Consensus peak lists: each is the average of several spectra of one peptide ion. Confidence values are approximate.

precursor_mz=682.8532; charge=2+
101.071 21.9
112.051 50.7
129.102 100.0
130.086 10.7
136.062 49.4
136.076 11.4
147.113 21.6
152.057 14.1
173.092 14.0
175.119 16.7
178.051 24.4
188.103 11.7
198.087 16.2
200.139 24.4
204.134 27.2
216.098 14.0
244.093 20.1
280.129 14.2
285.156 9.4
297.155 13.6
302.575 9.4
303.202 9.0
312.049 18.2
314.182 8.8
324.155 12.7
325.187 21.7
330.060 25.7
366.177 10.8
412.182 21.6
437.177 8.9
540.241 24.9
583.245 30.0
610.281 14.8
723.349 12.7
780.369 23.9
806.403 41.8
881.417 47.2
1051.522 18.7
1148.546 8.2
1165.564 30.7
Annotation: y1 +K at 147.113; y2 +G at 204.134; y3 +V at 303.202; y6 +PC[Carbamidomethyl]Y at 723.349; y7 +G at 780.369; y8 +T at 881.417; y10 +GI at 1051.522; y11 +N at 1165.564; b2 +AK at 200.139; b3 +N at 314.182; y1-H2O at 129.102; y1-NH3 at 130.086; y11-NH3 at 1148.546; b3-NH3 at 297.155; internal NGI at 285.156; immonium Y at 136.076
ID: AKNGITGPC[Carbamidomethyl]YVGK
Confidence: firm
Modified residues: carbamidomethylation on C9
Molecular formula: C59H97N17O18S
Monoisotopic mass: 1363.6918 Da
Matched intensity: 43%
Protein: Phosphoglucomutase (pgm, P36938)
Protein positions: 73-85
Organism: Escherichia coli
Order not shown by the fragments: A1-K2, G4-I5, P8-Y10

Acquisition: The sample was obtained from Escherichia coli. The method of fragmentation was HCD.